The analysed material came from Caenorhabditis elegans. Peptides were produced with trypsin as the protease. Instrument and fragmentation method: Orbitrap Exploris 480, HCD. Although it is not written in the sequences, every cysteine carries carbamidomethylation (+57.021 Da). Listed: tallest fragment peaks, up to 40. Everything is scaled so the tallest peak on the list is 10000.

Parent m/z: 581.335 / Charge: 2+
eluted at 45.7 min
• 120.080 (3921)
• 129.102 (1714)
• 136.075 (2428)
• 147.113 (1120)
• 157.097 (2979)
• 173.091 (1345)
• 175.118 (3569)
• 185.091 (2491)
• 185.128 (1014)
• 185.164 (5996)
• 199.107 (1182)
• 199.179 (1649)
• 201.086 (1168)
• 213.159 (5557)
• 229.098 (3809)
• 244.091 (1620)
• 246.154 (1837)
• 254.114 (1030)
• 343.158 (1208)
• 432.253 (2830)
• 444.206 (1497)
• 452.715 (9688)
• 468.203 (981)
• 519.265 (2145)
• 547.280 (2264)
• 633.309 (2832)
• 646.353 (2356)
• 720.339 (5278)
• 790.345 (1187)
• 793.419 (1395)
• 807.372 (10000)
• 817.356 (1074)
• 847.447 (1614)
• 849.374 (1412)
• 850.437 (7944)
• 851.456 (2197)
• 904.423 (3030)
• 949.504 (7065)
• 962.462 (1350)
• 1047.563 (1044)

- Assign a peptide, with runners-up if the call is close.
  LVVGFVDGSIR - 0.99

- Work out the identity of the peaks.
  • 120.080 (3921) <imm F>
• 129.102 (1714) <unknown>
• 136.075 (2428) <unknown>
• 147.113 (1120) <unknown>
• 157.097 (2979) <unknown>
• 173.091 (1345) <unknown>
• 175.118 (3569) <y1>
• 185.091 (2491) <unknown>
• 185.128 (1014) <unknown>
• 185.164 (5996) <a2>
• 199.107 (1182) <unknown>
• 199.179 (1649) <unknown>
• 201.086 (1168) <unknown>
• 213.159 (5557) <b2>
• 229.098 (3809) <unknown>
• 244.091 (1620) <unknown>
• 246.154 (1837) <unknown>
• 254.114 (1030) <unknown>
• 343.158 (1208) <unknown>
• 432.253 (2830) <y4>
• 444.206 (1497) <unknown>
• 452.715 (9688) <unknown>
• 468.203 (981) <unknown>
• 519.265 (2145) <unknown>
• 547.280 (2264) <y5>
• 633.309 (2832) <unknown>
• 646.353 (2356) <y6>
• 720.339 (5278) <unknown>
• 790.345 (1187) <unknown>
• 793.419 (1395) <y7>
• 807.372 (10000) <unknown>
• 817.356 (1074) <unknown>
• 847.447 (1614) <unknown>
• 849.374 (1412) <unknown>
• 850.437 (7944) <y8>
• 851.456 (2197) <unknown>
• 904.423 (3030) <unknown>
• 949.504 (7065) <y9>
• 962.462 (1350) <unknown>
• 1047.563 (1044) <unknown>